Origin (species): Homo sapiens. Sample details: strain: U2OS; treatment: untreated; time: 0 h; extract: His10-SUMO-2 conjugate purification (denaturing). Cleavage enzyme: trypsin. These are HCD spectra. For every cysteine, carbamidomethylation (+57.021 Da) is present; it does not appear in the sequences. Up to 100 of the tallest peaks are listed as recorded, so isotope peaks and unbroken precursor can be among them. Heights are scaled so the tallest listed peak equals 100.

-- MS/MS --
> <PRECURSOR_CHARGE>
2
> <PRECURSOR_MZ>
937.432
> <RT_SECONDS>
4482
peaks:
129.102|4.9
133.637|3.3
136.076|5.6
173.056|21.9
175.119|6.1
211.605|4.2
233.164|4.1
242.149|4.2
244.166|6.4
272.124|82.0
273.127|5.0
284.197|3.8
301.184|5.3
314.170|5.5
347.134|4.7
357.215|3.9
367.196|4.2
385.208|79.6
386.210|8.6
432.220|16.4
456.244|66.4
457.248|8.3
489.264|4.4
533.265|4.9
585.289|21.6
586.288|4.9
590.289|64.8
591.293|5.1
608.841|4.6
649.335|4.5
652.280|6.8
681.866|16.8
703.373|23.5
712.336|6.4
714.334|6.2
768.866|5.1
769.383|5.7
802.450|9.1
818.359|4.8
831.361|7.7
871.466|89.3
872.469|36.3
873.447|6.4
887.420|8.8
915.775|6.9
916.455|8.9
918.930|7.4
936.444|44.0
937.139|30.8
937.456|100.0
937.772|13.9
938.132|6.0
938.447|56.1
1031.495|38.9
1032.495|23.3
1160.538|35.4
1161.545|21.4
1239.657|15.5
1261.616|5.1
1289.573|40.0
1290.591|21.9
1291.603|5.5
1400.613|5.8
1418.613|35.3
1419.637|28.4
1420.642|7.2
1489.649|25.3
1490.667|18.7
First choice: [Carbamyl]-EVLAEEECPALGTQER (firm)
Mods: carbamylation on the N-terminus
Molecular formula: C76H124N22O31S
Calculated monoisotopic mass: 1872.8524 Da
Matched intensity: 61%
Bonds covered: 13 of 15
From protein: Zinc finger protein 316 (ZNF316, A6NFI3)
Taxon: Homo sapiens
Assigned peaks: y1+ at 175.119, y3+ at 432.220, y4+ at 533.265, y5+ at 590.289, y6+ at 703.373, y8+ at 871.466, y9+ at 1031.495, y10+ at 1160.538, y11+ at 1289.573, y12+ at 1418.613, y13+ at 1489.649, b1+ at 173.056, b2+ at 272.124, b3+ at 385.208, b4+ at 456.244, b5+ at 585.289, b6+ at 714.334, y12-H2O+ at 1400.613, b3-H2O+ at 367.196, a3+ at 357.215, int(ALG) at 242.149, int(VLA) at 284.197, int(LAE) at 314.170, b2+ isotope at 273.127, b3+ isotope at 386.210, b4+ isotope at 457.248, b5+ isotope at 586.288, y5+ isotope at 591.293, y8+ isotope at 872.469, y9+ isotope at 1032.495, y10+ isotope at 1161.545